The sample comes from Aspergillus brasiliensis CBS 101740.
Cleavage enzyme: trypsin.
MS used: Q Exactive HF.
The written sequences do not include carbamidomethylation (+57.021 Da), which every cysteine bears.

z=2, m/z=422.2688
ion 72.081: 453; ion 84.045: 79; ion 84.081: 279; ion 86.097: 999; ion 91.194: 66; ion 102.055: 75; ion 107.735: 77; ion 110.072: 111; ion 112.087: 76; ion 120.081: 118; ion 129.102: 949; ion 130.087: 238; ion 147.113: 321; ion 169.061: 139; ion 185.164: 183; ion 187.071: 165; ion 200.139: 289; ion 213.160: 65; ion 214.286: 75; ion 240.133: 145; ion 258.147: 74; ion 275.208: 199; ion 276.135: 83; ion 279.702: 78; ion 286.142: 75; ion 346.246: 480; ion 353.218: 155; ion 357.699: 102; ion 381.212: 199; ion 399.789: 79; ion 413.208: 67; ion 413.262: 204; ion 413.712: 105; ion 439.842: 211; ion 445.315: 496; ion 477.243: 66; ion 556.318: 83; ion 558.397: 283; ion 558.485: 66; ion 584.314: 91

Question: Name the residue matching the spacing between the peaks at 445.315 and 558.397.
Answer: The separation is 113.082, consistent with leucine or isoleucine (L/I) at residue mass 113.084.

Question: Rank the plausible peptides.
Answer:
  EGVLVAKK: 0.99

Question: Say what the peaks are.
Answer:
imm V 72.08
imm E-H2O 84.05
imm K-NH3 84.08
imm L/I 86.10
a1 102.06
y1-H2O 129.10
y1-NH3 130.09
y1 147.11
b2-H2O 169.06
internal VL-CO 185.16
b2 187.07
internal AK 200.14
internal VL 213.16
a3 258.15
y2 275.21
y5²⁺ 279.70
b3 286.14
y3 346.25
b4-H2O 381.21
precursor-H2O²⁺ 413.26
y4 445.32
y5 558.40

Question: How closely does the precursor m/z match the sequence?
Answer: +0.6 ppm, based on a calculated m/z of 422.2686.

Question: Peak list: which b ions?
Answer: b2 and b3.

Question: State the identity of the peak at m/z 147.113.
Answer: m/z 147.113 is assigned as y1, that is, the last residue (K), charge 1+.

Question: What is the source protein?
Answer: Plectin/eS10 N-terminal domain-containing protein (ASPBRDRAFT_205502, A0A1L9UNZ4), residues 37 to 44.